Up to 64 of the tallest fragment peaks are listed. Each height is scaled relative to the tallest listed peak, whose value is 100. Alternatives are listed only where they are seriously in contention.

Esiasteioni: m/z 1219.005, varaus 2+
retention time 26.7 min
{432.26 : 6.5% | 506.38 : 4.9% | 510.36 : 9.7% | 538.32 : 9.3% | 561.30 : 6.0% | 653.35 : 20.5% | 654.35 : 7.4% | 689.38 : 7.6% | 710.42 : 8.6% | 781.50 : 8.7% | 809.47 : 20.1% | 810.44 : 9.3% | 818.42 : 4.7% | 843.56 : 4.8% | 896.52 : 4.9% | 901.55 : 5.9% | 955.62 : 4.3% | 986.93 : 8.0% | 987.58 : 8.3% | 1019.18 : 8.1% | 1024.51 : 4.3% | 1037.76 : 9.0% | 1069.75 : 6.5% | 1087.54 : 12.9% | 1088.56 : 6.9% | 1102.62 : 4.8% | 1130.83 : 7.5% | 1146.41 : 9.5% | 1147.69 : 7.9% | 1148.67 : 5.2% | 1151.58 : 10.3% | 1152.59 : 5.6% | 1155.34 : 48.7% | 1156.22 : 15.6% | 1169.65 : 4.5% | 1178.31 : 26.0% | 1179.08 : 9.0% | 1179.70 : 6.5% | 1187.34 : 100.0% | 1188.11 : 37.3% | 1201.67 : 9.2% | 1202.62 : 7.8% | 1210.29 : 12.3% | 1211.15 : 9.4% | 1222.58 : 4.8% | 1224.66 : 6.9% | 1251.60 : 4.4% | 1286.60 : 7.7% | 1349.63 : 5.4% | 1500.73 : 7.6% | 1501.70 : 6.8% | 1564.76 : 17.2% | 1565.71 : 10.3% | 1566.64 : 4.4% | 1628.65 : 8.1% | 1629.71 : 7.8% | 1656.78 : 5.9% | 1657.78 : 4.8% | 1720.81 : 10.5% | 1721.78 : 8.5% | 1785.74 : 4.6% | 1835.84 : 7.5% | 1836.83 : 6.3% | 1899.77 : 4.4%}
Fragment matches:
- y(3) +QER, 432.26
- y(4) +E, 561.30
- y(5) +Q, 689.38
- y(6) +E, 818.42
- y(8) +WM(ox), 1151.58
- y(12), 1628.65
- y(15) +DGV, 1899.77
- y(16)++ +H, 1019.18
- y(17)++ +T, 1069.75
- b(5), 538.32
- b(6) +D, 653.35
- b(7) +G, 710.42
- b(8) +V, 809.47
- b(9) +S, 896.52
- b(10) +Q, 1024.51
- b(12) +M(ox)D, 1286.60
- a(5), 510.36
- a(8), 781.50
- a(15), 1720.81
- prec-H2O++, 1210.29
- b(6) iso1, 654.35
- b(8) iso1, 810.44
- y(8) iso1, 1152.59
- y(12) iso1, 1629.71
Top hit: IGETHDGVSQM(ox)DWM(ox)EQEQER (very strong, 98%)
Chemical formula: C98H149N29O40S2
Calculated monoisotopic mass: 2435.9958 Da
Backbone bonds with an ion: 13 of 19
Measured neutral mass: 2435.995 Da
Order not shown by the fragments: I1-E3, M11-D12, W13-M14, Q18-R20

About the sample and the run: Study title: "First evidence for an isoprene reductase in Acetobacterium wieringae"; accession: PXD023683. Pooled cell aggregates bead-beaten, 30 kDa filter washed, FASP with DTT/iodoacetamide and trypsin; nanoLC C18 30 min gradient, Orbitrap Fusion Lumos positive ESI data-dependent acquisition, label-free. Sample conditions: organism: enrichment culture (Acetobacterium wieringae and Comamonas sp.); material: cells; medium: H2/bicarbonate minimal medium; treatment: no isoprene; time: 10 days. Proteins were subjected to digestion with trypsin. Spectra were acquired by HCD fragmentation; the instrument was Orbitrap Fusion Lumos. Fragment m/z values are accurate only to about 0.5.